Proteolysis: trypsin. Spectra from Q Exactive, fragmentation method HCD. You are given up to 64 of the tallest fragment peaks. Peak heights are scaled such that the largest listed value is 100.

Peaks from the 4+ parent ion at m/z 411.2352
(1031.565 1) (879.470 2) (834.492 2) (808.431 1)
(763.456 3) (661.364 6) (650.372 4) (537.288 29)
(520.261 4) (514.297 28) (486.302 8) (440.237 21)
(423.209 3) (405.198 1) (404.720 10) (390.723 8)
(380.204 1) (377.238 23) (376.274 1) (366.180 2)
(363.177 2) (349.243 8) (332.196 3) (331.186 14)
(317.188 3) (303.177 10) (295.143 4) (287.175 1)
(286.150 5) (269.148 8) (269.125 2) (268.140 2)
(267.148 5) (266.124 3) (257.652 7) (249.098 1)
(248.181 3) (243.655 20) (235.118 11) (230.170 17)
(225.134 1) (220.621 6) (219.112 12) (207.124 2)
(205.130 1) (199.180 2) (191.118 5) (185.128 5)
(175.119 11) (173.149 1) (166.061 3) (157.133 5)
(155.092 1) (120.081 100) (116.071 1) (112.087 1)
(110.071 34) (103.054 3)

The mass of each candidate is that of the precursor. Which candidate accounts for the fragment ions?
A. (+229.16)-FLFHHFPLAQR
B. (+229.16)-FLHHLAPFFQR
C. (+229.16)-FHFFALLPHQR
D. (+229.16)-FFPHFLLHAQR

Option C: (+229.16)-FHFFALLPHQR. b and y ions matched to peaks: 3 for A, 3 for B, 17 for C and 3 for D.

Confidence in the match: secure
Annotated peaks:
| m/z | ion |
|---|---|
| 175.119 | y1 |
| 303.177 | y2 |
| 440.237 | y3 |
| 220.621 | y3(2+) |
| 537.288 | y4 |
| 269.148 | y4(2+) |
| 650.372 | y5 |
| 763.456 | y6 |
| 834.492 | y7 |
| 377.238 | b1 |
| 514.297 | b2 |
| 257.652 | b2(2+) |
| 661.364 | b3 |
| 331.186 | b3(2+) |
| 808.431 | b4 |
| 404.720 | b4(2+) |
| 879.470 | b5 |
| 286.150 | y2-17 |
| 423.209 | y3-17 |
| 520.261 | y4-17 |
| 349.243 | a1 |
| 486.302 | a2 |
| 157.133 | internal-AL-28 |
| 185.128 | internal-AL |
| 191.118 | internal-FA-28 |
| 207.124 | internal-PH-28 |
| 219.112 | internal-FA |
| 235.118 | internal-PH |
| 266.124 | internal-HQ |
| 267.148 | internal-FF-28 |
| 295.143 | internal-FF |
| 332.196 | internal-FAL |
| 363.177 | internal-PHQ |
| 366.180 | internal-FFA |
| 110.071 | imm H |
| 112.087 | imm R-17 |
| 120.081 | imm F |
| 230.170 | intact tag |